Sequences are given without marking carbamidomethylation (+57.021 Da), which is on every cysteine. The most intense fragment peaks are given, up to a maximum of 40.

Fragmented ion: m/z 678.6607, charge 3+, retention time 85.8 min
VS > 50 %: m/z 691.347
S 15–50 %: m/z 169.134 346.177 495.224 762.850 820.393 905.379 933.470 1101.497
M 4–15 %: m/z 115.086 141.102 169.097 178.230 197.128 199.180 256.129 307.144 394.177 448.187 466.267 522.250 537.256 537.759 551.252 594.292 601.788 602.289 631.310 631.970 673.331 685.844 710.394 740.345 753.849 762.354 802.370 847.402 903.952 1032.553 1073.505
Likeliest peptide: no reliable match

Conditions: Digestion enzyme: trypsin. The instrument was Orbitrap Fusion Lumos, and the fragmentation method was HCD.